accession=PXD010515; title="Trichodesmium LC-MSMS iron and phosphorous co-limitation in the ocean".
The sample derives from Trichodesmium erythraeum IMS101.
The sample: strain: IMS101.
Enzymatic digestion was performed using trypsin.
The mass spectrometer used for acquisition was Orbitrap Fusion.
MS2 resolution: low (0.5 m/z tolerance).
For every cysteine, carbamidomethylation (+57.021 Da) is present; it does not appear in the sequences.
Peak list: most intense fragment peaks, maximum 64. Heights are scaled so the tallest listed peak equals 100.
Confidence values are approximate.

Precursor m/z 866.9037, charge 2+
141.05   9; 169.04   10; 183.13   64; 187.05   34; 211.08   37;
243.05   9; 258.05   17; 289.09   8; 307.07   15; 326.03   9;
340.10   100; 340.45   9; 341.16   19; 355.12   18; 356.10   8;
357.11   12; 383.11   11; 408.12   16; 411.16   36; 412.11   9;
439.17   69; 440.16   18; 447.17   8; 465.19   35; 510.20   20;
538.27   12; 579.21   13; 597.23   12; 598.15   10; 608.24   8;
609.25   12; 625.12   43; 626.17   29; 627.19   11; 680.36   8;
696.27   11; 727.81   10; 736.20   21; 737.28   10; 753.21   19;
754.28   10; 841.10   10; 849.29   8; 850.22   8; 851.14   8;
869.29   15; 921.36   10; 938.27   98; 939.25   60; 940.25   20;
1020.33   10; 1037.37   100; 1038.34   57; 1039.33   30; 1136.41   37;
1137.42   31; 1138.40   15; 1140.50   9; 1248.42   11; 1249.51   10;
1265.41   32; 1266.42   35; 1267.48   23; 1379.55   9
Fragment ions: y_2 +CK at 307.07; y_3 +T at 408.12; y_4 +G at 465.19; y_5 +C at 625.12; y_6 +Q at 753.21; y_8 +AN at 938.27; y_9 +V at 1037.37; y_10 +V at 1136.41; y_11 +E at 1265.41; b_2 +GE at 187.05; b_3 +A at 258.05; b_4 +P at 355.12; b_6 +IE at 597.23; b_7 +V at 696.27; y_2-H2O at 289.09; y_4-H2O at 447.17; y_6-NH3 at 736.20; y_7-H2O at 849.29; y_9-NH3 at 1020.33; y_11-NH3 at 1248.42; b_2-H2O at 169.04; b_6-H2O at 579.21; y_6-NH3 isotope at 737.28; y_6 isotope at 754.28; y_8 isotope at 939.25; y_9 isotope at 1038.34; y_10 isotope at 1137.42; y_11-NH3 isotope at 1249.51
Rank 1: GEAPIEVVANQCGTCK - 0.99
Modifications: only the fixed ones
Calculated monoisotopic mass: 1731.7920 Da
Share of listed intensity explained: 51%
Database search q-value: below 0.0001
Taxon: Trichodesmium erythraeum
Precursor neutral mass: 1731.793 Da